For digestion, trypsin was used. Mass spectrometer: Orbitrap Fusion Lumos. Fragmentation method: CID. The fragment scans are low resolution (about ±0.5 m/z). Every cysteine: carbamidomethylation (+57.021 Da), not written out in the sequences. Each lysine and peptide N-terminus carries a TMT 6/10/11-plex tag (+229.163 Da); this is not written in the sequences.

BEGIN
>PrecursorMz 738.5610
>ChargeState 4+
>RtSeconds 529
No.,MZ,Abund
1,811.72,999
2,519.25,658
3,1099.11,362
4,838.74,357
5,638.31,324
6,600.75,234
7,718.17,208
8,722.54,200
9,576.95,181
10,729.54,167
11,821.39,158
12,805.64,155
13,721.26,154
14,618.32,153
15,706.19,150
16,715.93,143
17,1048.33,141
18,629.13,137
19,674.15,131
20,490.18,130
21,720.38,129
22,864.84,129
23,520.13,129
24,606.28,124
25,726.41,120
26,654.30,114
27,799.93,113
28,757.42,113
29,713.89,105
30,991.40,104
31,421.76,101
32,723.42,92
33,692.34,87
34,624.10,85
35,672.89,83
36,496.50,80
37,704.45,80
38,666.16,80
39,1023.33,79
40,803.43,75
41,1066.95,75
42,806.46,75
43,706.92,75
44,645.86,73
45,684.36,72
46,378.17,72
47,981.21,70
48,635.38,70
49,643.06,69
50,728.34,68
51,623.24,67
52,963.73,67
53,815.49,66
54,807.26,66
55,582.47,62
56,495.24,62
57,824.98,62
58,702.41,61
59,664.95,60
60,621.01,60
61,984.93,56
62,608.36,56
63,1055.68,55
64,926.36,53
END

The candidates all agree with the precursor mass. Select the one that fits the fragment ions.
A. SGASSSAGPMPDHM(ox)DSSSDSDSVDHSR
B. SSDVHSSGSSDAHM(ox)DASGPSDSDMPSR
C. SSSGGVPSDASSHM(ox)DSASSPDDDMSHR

It is B, SSDVHSSGSSDAHM(ox)DASGPSDSDMPSR. Matched b and y ions per candidate: 6 for A, 28 for B and 3 for C.

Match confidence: very strong, 99%
Ion assignments: b5++ = 378.17; b6++ = 421.76; y4+ = 490.18; b3+ = 519.25; b3+ 13C = 520.13; b4+ = 618.32; b11++ = 638.31; b12++ or y6-H2O+ = 674.15; y6+ = 692.34; b20+++ = 715.93; y15++ = 803.43; y24+++ = 811.72; y16++ = 838.74; y9+ = 991.40; y10+ = 1048.33; y22++ = 1099.11